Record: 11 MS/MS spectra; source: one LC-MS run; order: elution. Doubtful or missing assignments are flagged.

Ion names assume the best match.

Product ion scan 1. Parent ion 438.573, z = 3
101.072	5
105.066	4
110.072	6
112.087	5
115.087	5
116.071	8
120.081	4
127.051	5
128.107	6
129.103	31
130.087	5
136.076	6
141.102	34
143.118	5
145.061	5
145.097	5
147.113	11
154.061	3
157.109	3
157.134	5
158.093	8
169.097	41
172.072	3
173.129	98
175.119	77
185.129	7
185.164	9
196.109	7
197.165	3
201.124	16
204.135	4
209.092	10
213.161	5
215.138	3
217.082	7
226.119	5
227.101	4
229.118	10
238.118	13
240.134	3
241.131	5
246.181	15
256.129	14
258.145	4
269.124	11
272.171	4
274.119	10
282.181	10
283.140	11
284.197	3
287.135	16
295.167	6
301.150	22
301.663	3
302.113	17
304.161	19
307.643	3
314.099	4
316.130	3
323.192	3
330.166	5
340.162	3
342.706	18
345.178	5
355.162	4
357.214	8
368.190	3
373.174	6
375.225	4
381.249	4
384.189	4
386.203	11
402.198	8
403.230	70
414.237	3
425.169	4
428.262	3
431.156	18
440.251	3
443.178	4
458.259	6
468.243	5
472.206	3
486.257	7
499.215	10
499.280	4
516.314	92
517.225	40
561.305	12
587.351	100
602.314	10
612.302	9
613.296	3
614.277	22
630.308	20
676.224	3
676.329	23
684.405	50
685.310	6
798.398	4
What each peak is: 112.087 (imm. R-17), 141.102 (internal-PA-28), 145.061 (a1), 157.109 (y1-18), 157.134 (internal-AI-28), 158.093 (y1-17), 169.097 (internal-PA), 175.119 (y1), 185.129 (internal-AI), 185.164 (internal-IV-28), 201.124 (internal-DI-28), 213.161 (internal-IV), 217.082 (internal-TD), 229.118 (internal-DI), 282.181 (internal-IPA), 283.140 (b2-18), 284.197 (internal-AIV), 287.135 (y2-17), 301.150 (b2), 304.161 (y2), 330.166 (internal-TDI), 342.706 (y6^2), 345.178 (internal-KTD), 381.249 (internal-PAIV), 384.189 (b3-18), 386.203 (y3-17), 402.198 (b3), 403.230 (y3), 458.259 (internal-KTDI), 499.215 (b4-18), 516.314 (y4), 517.225 (b4), 587.351 (y5), 602.314 (a5), 612.302 (b5-18), 630.308 (b5), 684.405 (y6), 798.398 (b7)
Putative IDs:
1. [+57.0215]-DKTDIPAIVER - low, 50%
2. [+57.0215]-DKTDIPALVER - very low, 20%
The I/L forms fit the peaks equally well.

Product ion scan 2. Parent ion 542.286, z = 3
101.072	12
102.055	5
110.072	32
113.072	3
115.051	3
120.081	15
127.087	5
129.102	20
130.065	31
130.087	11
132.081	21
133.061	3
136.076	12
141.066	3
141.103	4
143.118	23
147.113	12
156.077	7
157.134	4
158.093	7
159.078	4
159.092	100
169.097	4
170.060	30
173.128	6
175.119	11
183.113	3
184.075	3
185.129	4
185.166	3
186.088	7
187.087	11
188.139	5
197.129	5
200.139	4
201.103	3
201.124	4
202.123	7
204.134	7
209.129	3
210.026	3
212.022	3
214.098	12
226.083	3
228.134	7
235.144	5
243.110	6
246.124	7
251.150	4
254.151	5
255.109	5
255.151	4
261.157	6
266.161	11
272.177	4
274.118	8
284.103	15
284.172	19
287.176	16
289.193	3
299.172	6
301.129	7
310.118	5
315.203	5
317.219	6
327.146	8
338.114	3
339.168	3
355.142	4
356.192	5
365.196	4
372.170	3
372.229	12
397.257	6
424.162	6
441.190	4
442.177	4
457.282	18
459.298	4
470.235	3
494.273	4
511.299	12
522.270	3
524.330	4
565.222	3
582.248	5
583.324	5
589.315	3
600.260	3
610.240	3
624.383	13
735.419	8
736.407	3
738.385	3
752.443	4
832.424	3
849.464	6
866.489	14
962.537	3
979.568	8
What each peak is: 101.072 (imm. Q), 110.072 (imm. H), 129.102 (y1-18), 130.087 (y1-17), 147.113 (y1), 159.092 (imm. W), 266.161 (y2-18), 284.103 (b2-17), 284.172 (y2), 301.129 (b2), 355.142 (b3-17), 356.192 (internal-LNQ), 365.196 (internal-NLH), 372.170 (b3), 397.257 (y3), 441.190 (b4-18), 442.177 (b4-17), 470.235 (internal-NQLN), 494.273 (y4-17), 511.299 (y4), 583.324 (y9^2), 624.383 (y5), 735.419 (y6-17), 752.443 (y6), 849.464 (y7-17), 866.489 (y7), 962.537 (y8-17), 979.568 (y8)
Putative IDs:
1. WNASWLNQLNLHK isolated at M+1 - very high, 99%
Elemental formula: C75H110N22O19
Calculated mass: 1622.8318 Da
Share of listed intensity explained: 42%
Cleavages seen: 11 of 12

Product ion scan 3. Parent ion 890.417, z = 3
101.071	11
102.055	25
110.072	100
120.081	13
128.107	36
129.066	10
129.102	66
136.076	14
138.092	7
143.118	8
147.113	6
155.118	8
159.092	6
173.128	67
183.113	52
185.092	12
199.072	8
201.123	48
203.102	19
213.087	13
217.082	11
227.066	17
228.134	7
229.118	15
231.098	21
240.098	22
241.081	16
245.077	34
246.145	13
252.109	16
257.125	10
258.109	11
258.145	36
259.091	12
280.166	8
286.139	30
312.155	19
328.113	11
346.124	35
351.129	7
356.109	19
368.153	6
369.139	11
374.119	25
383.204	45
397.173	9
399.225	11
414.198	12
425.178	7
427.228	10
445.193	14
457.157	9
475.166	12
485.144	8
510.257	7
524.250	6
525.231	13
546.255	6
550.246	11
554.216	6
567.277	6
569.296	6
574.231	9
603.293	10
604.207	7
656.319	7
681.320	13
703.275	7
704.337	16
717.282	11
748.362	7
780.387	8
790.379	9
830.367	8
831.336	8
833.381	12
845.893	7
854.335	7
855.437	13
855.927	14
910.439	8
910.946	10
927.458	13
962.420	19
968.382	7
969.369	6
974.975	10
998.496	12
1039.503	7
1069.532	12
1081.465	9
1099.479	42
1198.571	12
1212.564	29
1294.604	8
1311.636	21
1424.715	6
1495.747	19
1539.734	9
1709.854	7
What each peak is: 101.071 (imm. Q), 102.055 (imm. E), 110.072 (imm. H), 136.076 (imm. Y), 173.128 (a2), 183.113 (b2-18), 201.123 (b2), 203.102 (internal-TE-28), 213.087 (internal-TE-18), 217.082 (internal-ED-28), 227.066 (internal-ED-18), 228.134 (y2-18), 229.118 (y2-17), 231.098 (internal-TE), 240.098 (internal-EQ-18), 241.081 (internal-EE-18), 245.077 (internal-ED), 246.145 (y2), 252.109 (internal-HN), 257.125 (internal-QQ), 258.109 (internal-EQ), 259.091 (internal-EE), 286.139 (internal-GLD), 312.155 (b3-18), 328.113 (internal-TED-18), 346.124 (internal-TED), 356.109 (internal-EDE-18), 374.119 (internal-EDE), 383.204 (y3), 399.225 (internal-GLDI), 414.198 (internal-QGLD), 427.228 (internal-QQGL), 445.193 (b4), 475.166 (internal-TEDE), 550.246 (y9^2), 574.231 (b5), 603.293 (y5), 656.319 (y11^2), 703.275 (b6), 704.337 (y6), 831.336 (b7), 833.381 (y7), 910.946 (y16-17^2), 962.420 (y8), 974.975 (y17-17^2), 1039.503 (y18-17^2), 1081.465 (y9-18), 1099.479 (y9), 1212.564 (y10), 1294.604 (y11-17), 1311.636 (y11), 1424.715 (y12), 1539.734 (y13), 1709.854 (y15)
Putative IDs:
1. VTEDEEQQGLDIVLHEETGYHNL isolated at M+1 - very high, 99%
Elemental formula: C114H174N30O44
Calculated mass: 2667.2300 Da
Share of listed intensity explained: 67%
Cleavages seen: 17 of 22

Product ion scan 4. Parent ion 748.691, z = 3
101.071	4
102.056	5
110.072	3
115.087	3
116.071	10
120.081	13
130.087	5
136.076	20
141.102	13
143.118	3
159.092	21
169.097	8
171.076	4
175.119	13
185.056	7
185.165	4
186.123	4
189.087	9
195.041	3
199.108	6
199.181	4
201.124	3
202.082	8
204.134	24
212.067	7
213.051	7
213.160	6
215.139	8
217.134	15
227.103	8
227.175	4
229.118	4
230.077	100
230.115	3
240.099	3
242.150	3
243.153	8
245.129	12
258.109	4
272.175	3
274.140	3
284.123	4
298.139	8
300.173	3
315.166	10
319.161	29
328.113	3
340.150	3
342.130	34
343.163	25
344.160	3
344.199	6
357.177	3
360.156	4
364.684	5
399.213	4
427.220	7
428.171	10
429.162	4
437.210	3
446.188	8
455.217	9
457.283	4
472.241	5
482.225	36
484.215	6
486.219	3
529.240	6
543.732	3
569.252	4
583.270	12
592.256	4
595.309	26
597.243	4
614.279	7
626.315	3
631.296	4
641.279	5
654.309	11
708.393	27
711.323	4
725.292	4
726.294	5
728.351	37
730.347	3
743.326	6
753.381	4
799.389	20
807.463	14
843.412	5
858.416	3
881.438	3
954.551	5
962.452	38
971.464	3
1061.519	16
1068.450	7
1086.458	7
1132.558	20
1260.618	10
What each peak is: 101.071 (imm. Q), 102.056 (imm. E), 110.072 (imm. H), 136.076 (imm. Y), 159.092 (imm. W), 175.119 (y1), 202.082 (a2), 212.067 (b2-18), 213.051 (b2-17), 230.077 (b2), 315.166 (a3), 342.130 (internal-PED), 343.163 (b3), 357.177 (internal-DLQ), 364.684 (y6^2), 399.213 (y3), 455.217 (internal-PEDL), 486.219 (internal-EDLQ), 529.240 (b4), 583.270 (internal-PEDLQ), 631.296 (y5), 654.309 (internal-PEDLQA), 711.323 (y6-17), 728.351 (y6), 799.389 (y7), 962.452 (y8), 1061.519 (y9), 1132.558 (y10), 1260.618 (y11)
Putative IDs:
1. DNLWPEDLQAVYAPTMSHR isolated at M+1 - very high, 99%
Elemental formula: C99H147N27O31S
Calculated mass: 2242.0477 Da
Share of listed intensity explained: 48%
Cleavages seen: 12 of 18

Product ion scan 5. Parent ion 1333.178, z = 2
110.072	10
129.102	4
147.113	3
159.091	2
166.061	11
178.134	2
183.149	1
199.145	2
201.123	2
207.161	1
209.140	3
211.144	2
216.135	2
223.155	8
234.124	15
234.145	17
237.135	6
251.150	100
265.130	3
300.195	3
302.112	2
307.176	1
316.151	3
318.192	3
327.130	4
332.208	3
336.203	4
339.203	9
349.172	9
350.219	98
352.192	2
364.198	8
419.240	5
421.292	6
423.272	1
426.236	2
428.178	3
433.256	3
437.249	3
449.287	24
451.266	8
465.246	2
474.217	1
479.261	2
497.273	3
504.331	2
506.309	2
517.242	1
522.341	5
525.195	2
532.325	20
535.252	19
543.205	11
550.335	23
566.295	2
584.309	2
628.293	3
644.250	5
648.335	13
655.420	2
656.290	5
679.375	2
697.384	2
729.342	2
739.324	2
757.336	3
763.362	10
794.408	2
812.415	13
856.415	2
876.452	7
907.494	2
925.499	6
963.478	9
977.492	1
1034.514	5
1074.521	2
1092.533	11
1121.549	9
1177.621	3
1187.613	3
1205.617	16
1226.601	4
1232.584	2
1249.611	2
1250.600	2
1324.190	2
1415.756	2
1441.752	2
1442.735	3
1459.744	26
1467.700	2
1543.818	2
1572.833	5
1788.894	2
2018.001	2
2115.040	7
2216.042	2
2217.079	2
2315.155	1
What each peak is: 110.072 (imm. H), 129.102 (y1-18), 147.113 (y1), 159.091 (imm. W), 183.149 (internal-IP-28), 199.145 (internal-VV), 201.123 (internal-VT), 209.140 (internal-HV-28), 211.144 (internal-IP), 216.135 (y2-18), 223.155 (a2), 234.145 (y2), 237.135 (internal-HV), 251.150 (b2), 302.112 (internal-WD), 316.151 (internal-SLD), 327.130 (internal-PND), 332.208 (b3-18), 336.203 (internal-HVV), 339.203 (internal-PLQ), 349.172 (y3), 350.219 (b3), 421.292 (a4), 426.236 (internal-PLQS), 428.178 (internal-TPND), 437.249 (internal-HVVT), 449.287 (b4), 497.273 (internal-PLQSA), 517.242 (y4-18), 522.341 (a5), 532.325 (b5-18), 535.252 (y4), 543.205 (internal-PNDTD), 550.335 (b5), 584.309 (internal-PLQSAS), 648.335 (y5), 656.290 (internal-PNDTDI), 763.362 (y6), 876.452 (b8), 963.478 (y8), 1034.514 (y9), 1074.521 (b10-18), 1092.533 (b10), 1121.549 (y10), 1177.621 (a11), 1187.613 (b11-18), 1205.617 (b11), 1232.584 (y11-17), 1249.611 (y11), 1415.756 (b13), 1459.744 (y13), 1543.818 (b14), 1572.833 (y14), 2115.040 (y19), 2315.155 (y21)
Putative IDs:
1. LHVVTPNDTDIPLQSASLDIWDSK isolated at M+1 - very high, 99%
Elemental formula: C118H186N30O40
Calculated mass: 2663.3443 Da
Share of listed intensity explained: 79%
Cleavages seen: 17 of 23

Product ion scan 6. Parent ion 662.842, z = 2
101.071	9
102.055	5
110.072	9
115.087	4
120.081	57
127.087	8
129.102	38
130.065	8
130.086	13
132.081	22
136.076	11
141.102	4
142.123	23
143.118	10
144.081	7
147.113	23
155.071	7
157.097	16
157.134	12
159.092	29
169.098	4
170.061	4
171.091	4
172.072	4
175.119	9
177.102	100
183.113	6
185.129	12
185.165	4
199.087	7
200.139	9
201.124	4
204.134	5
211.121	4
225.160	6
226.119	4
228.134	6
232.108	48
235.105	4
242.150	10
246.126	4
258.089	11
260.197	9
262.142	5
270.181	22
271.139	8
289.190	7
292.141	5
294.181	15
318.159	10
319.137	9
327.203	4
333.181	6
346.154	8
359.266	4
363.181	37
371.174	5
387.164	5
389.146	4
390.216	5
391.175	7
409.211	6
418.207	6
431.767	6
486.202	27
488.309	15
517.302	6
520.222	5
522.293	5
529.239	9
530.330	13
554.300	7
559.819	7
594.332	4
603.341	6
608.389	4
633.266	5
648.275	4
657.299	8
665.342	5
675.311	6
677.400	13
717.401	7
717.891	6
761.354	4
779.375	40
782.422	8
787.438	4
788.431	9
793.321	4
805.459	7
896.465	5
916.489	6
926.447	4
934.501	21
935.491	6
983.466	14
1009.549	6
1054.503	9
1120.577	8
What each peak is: 120.081 (imm. F), 129.102 (a2), 130.086 (y1-17), 147.113 (y1), 157.097 (b2), 242.150 (internal-LAG), 270.181 (b3), 294.181 (y2), 371.174 (internal-PC[+57.0215]L), 389.146 (internal-C[+57.0215]LD), 409.211 (y3), 486.202 (internal-PC[+57.0215]LD), 522.293 (y4), 779.375 (y6), 926.447 (y7), 983.466 (y8), 1054.503 (y9)
Putative IDs:
1. GVLAGFPC[+57.0215]LDFK isolated at M+1 - very high, 99%
Elemental formula: C62H94N14O16S
Calculated mass: 1322.6693 Da
Share of listed intensity explained: 28%
Cleavages seen: 9 of 11

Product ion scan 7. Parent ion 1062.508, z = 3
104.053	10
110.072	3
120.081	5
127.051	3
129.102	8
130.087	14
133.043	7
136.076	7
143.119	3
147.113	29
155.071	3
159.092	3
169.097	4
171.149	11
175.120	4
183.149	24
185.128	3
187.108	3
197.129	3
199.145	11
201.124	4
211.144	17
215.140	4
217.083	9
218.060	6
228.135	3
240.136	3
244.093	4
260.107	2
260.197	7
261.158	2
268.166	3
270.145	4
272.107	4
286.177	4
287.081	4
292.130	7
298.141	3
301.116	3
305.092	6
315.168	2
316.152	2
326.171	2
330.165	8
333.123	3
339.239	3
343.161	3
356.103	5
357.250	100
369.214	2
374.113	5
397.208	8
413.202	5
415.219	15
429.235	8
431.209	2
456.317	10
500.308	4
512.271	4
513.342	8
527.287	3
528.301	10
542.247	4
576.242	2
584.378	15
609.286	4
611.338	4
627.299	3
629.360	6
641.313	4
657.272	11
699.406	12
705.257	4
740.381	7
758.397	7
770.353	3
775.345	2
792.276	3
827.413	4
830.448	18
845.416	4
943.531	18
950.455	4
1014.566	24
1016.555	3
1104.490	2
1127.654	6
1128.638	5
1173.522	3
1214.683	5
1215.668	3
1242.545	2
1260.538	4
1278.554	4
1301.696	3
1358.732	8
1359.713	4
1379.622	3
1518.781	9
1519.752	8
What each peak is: 104.053 (imm. M), 129.102 (y1-18), 130.087 (y1-17), 133.043 (imm. C(cam)), 147.113 (y1), 169.097 (internal-VS-18), 171.149 (a2), 183.149 (internal-PI-28), 185.128 (internal-LA), 187.108 (internal-VS), 197.129 (internal-VP), 199.145 (b2), 201.124 (internal-SL), 211.144 (internal-PI), 215.140 (internal-IT), 217.083 (internal-SE), 218.060 (internal-C[+57.0215]G), 228.135 (internal-AGV), 244.093 (internal-DAG), 260.107 (internal-VC[+57.0215]), 260.197 (y2), 268.166 (b3-18), 286.177 (b3), 287.081 (internal-C[+57.0215]GS-18), 298.141 (internal-VSE-18), 305.092 (internal-C[+57.0215]GS), 316.152 (internal-VSE), 330.165 (internal-SEI), 339.239 (y3-18), 343.161 (internal-DAGV), 357.250 (y3), 397.208 (b4-18), 415.219 (b4), 429.235 (internal-VSEI), 456.317 (y4), 500.308 (a5), 513.342 (y5), 528.301 (b5), 584.378 (y6), 611.338 (b6-18), 629.360 (b6), 699.406 (y7), 740.381 (b7-18), 758.397 (b7), 827.413 (b8-18), 830.448 (y8), 845.416 (b8), 943.531 (y9), 1014.566 (y10), 1104.490 (b11), 1127.654 (y11), 1173.522 (b12-18), 1214.683 (y12), 1278.554 (b13), 1301.696 (y13), 1358.732 (y14), 1518.781 (y15)
Putative IDs:
1. VVSEITESN[+0.9840]GSSSMASVC[+57.0215]GSSLALMDAGVPIK isolated at M+1 - high, 90%
Elemental formula: C131H222N34O51S3
Calculated mass: 3183.4985 Da
Share of listed intensity explained: 77%
Cleavages seen: 24 of 31

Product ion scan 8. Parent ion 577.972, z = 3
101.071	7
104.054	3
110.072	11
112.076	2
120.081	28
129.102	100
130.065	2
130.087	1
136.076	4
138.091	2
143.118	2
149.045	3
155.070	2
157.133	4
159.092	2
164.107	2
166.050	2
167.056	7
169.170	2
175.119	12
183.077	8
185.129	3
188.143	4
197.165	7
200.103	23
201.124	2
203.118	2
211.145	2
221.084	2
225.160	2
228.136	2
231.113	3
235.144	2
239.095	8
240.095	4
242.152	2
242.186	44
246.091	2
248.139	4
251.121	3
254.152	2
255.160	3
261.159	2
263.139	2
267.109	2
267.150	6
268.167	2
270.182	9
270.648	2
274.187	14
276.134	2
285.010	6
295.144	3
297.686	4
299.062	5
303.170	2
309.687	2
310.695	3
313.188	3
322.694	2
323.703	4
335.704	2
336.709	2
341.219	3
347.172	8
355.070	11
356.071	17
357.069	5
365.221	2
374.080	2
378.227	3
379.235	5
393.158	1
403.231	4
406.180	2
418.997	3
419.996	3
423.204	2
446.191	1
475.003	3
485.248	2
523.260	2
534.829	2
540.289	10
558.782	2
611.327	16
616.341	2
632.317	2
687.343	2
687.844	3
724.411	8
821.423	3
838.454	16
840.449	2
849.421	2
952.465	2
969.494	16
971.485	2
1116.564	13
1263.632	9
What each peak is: 101.071 (imm. Q), 104.054 (imm. M), 110.072 (imm. H), 120.081 (imm. F), 129.102 (a1), 157.133 (internal-LA-28), 175.119 (y1), 185.129 (internal-LA), 200.103 (internal-AQ), 228.136 (internal-NL), 242.186 (a2), 246.091 (internal-MN), 248.139 (internal-QF-28), 267.109 (internal-HE), 267.150 (internal-FF-28), 270.182 (b2), 270.648 (y4^2), 274.187 (y2), 276.134 (internal-QF), 295.144 (internal-FF), 313.188 (internal-LAQ), 341.219 (b3), 347.172 (internal-AQF), 393.158 (internal-FMN), 403.231 (y3), 423.204 (internal-QFF), 485.248 (y8^2), 523.260 (y4-17), 540.289 (y4), 558.782 (y9^2), 611.327 (y5), 616.341 (b5), 632.317 (y10^2), 687.343 (y11-18^2), 687.844 (y11-18^2 M+1), 724.411 (y6), 821.423 (y7-17), 838.454 (y7), 952.465 (y8-17), 969.494 (y8), 1116.564 (y9), 1263.632 (y10)
Putative IDs:
1. [+57.0215]-VLAQFFMNLAHEVR - moderate, 70%

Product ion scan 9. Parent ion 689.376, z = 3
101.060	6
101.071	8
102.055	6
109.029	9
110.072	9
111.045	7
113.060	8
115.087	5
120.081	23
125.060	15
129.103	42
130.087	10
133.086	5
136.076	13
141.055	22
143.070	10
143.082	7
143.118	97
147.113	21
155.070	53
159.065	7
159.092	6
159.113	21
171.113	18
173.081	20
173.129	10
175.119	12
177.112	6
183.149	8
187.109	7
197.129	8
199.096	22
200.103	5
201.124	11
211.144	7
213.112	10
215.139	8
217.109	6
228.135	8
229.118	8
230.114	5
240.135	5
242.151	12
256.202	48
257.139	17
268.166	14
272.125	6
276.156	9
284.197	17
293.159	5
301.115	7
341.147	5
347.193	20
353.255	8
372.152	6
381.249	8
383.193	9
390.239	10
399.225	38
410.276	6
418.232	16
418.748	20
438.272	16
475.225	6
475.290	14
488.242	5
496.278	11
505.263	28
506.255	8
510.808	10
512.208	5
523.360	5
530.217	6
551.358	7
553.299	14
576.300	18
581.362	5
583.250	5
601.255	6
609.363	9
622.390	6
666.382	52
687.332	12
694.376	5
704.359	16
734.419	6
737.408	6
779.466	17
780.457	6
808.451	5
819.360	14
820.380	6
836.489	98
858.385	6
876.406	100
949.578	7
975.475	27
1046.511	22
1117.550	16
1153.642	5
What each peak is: 101.071 (imm. Q), 102.055 (imm. E), 115.087 (internal-AA-28), 129.103 (y1-18), 130.087 (y1-17), 143.082 (internal-AA), 143.118 (a1), 147.113 (y1), 171.113 (b1), 183.149 (internal-PL-28), 200.103 (internal-QA), 201.124 (internal-LD-28), 211.144 (internal-PL), 228.135 (internal-GLG), 229.118 (internal-LD), 230.114 (internal-ASA), 242.151 (internal-GIA), 256.202 (a2), 268.166 (internal-PLG), 272.125 (internal-VGD), 276.156 (y2), 284.197 (b2), 301.115 (internal-GDQ), 347.193 (y3), 372.152 (internal-GDQA), 381.249 (internal-PLGL), 383.193 (internal-DPLG), 399.225 (b3), 418.232 (y4), 438.272 (internal-PLGLG), 488.242 (y10^2), 496.278 (b4), 505.263 (y5), 551.358 (internal-PLGLGI), 576.300 (y6), 609.363 (b5), 666.382 (b6), 687.332 (y7-17), 704.359 (y7), 779.466 (b7), 836.489 (b8), 876.406 (y9), 949.578 (b9), 975.475 (y10), 1046.511 (y11), 1117.550 (y12)
Putative IDs:
1. [+57.0215]-LLDPLGLGIAAVGDQASAAEK - high, 90%
Elemental formula: C90H152N24O31
Calculated mass: 2065.1055 Da
Share of listed intensity explained: 63%
Cleavages seen: 19 of 20

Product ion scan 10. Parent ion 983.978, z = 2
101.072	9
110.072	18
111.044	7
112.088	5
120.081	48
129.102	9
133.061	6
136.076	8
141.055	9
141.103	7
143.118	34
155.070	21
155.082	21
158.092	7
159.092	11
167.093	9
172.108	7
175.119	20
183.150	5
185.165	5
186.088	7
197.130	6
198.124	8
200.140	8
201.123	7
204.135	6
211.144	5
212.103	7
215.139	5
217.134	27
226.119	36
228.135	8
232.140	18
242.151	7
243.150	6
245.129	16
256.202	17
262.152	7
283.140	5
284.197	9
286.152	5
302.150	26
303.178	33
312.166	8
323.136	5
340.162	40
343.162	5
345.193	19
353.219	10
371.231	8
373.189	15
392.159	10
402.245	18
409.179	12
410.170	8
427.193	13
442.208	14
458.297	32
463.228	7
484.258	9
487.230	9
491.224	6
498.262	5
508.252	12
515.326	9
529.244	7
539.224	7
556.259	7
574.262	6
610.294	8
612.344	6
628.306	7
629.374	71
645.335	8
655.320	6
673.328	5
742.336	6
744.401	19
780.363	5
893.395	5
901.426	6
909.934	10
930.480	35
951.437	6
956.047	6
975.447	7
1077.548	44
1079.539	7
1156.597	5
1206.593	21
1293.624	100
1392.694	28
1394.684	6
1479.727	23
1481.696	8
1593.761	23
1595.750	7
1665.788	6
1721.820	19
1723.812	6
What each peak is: 112.088 (imm. R-17), 120.081 (imm. F), 155.082 (internal-PG), 158.092 (y1-17), 159.092 (imm. W), 175.119 (y1), 186.088 (internal-AN), 200.140 (internal-NL-28), 217.134 (a2), 226.119 (internal-PGA), 228.135 (internal-NL), 232.140 (y2), 245.129 (b2), 284.197 (internal-LVA), 286.152 (y3-17), 302.150 (b3), 303.178 (y3), 340.162 (internal-PGAN), 343.162 (internal-DNL), 345.193 (a4), 373.189 (b4), 402.245 (y4), 427.193 (internal-PGANS), 487.230 (b5), 515.326 (y5), 529.244 (internal-WDNL), 574.262 (b6), 612.344 (y6-17), 629.374 (y6), 645.335 (a7), 655.320 (b7-18), 673.328 (b7), 744.401 (y7), 901.426 (y17-17^2), 930.480 (y8), 1077.548 (y9), 1206.593 (y10), 1293.624 (y11), 1392.694 (y12), 1479.727 (y13), 1593.761 (y14), 1721.820 (y16)
Putative IDs:
1. FPGANSVSEFWDNLVAGR isolated at M+1 - very high, 99%
Elemental formula: C89H128N24O27
Calculated mass: 1964.9381 Da
Share of listed intensity explained: 63%
Cleavages seen: 16 of 17

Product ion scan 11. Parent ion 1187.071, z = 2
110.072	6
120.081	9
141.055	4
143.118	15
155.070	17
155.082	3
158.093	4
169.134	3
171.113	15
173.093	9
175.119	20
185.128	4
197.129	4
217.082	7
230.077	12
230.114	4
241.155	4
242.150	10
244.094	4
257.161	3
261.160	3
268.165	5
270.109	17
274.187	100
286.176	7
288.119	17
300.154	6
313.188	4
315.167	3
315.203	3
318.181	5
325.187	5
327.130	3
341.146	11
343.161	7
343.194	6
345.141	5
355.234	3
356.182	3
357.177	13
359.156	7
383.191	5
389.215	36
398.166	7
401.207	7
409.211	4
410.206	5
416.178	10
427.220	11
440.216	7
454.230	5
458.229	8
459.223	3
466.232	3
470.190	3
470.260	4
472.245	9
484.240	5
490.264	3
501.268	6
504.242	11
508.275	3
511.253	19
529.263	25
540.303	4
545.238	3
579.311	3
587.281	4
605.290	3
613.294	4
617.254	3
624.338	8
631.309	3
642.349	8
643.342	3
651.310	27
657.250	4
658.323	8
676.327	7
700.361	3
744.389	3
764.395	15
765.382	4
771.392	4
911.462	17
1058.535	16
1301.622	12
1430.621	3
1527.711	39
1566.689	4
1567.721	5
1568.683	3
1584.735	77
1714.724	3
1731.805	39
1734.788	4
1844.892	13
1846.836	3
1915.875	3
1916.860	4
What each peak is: 120.081 (imm. F), 143.118 (a2), 155.082 (internal-GP), 158.093 (y1-17), 171.113 (b2), 173.093 (internal-TA), 175.119 (y1), 185.128 (internal-IA), 217.082 (internal-DT), 242.150 (b3), 244.094 (internal-EN), 257.161 (y2-17), 261.160 (internal-LF), 268.165 (internal-TAL-18), 270.109 (internal-ADT-18), 274.187 (y2), 286.176 (internal-TAL), 288.119 (internal-ADT), 300.154 (internal-IAD), 318.181 (internal-LFG), 341.146 (internal-PEN), 357.177 (b4), 359.156 (internal-ADTA), 389.215 (y3), 398.166 (internal-GPEN), 401.207 (internal-IADT), 440.216 (b5-18), 458.229 (b5), 470.190 (internal-PENE), 501.268 (a6), 504.242 (y4), 511.253 (b6-18), 529.263 (b6), 617.254 (internal-PENEF), 624.338 (b7-18), 642.349 (b7), 651.310 (y5), 764.395 (y6), 911.462 (y7), 1058.535 (y8), 1301.622 (y10), 1527.711 (y12), 1567.721 (y13-17), 1584.735 (y13), 1731.805 (y14), 1844.892 (y15)
Putative IDs:
1. GIADTALFGPENEFFIFDDVR - very high, 99%
Elemental formula: C110H157N25O34
Calculated mass: 2372.1325 Da
Share of listed intensity explained: 73%
Cleavages seen: 17 of 20
Cleavage: one end was not made by the enzyme

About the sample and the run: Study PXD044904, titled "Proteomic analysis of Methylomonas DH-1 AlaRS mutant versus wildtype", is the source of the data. The sample comes from Methylomonas sp. Protein cleavage by trypsin. Tandem mass spectra were obtained on Q Exactive Plus by means of HCD fragmentation.